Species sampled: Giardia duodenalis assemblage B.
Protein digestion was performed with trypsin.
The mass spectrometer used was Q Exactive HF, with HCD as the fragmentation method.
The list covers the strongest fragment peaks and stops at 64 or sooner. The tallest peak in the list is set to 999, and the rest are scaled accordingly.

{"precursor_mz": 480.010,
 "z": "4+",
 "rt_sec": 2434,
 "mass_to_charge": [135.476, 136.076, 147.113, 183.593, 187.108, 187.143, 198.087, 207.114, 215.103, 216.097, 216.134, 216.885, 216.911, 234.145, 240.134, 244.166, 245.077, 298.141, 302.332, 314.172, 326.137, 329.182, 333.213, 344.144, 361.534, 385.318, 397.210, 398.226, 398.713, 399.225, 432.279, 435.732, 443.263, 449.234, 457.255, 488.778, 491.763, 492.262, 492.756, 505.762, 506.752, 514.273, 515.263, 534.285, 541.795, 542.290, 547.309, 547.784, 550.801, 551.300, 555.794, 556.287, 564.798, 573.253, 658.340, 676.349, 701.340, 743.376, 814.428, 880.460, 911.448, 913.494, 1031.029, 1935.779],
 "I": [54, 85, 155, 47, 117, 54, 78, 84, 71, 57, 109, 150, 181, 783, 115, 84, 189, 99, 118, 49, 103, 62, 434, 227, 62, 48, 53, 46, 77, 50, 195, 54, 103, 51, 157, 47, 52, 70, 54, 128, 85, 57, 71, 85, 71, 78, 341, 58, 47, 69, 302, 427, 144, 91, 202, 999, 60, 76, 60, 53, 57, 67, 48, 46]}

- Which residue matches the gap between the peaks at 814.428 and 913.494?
  The gap comes to 99.066. The residue that fits is valine (V), residue mass 99.068.

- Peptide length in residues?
  Residue count: 17.

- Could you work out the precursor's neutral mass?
  Neutral mass: 1916.011 Da; formula: (m/z − 1.00728) × 4.

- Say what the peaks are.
  676.349  y6+
234.145  y2+
333.213  y3+
556.287  b10-NH3++
547.309  y5+
555.794  b10-H2O++
344.144  internal EDV
658.340  y6-H2O+
432.279  y4+
245.077  internal ED
457.255  b8++
147.113  y1+
564.798  b10++
505.762  b9-NH3++
187.108  internal VS
240.134  b2-H2O+
216.134  y2-H2O+
573.253  b5+
198.087  internal NT-H2O
398.713  b7-H2O++
743.376  b13++
215.103  internal DV
913.494  b8+
329.182  b3+
701.340  b6+
814.428  b7+
514.273  b9++
216.097  internal NT
314.172  internal DVV

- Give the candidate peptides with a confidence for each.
  KEAEDKIVNTLEDVVSK (99%)

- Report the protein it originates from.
  Beta-giardin (QR46_3382, A0A132NR71), residues 255 to 271.

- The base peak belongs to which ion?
  m/z 676.349 is due to y6+, that is, the last 6 residues (EDVVSK), charge 1+.

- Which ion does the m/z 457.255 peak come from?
  The annotation at m/z 457.255 is b8++, which stands for the first 8 residues (KEAEDKIV), charge 2+.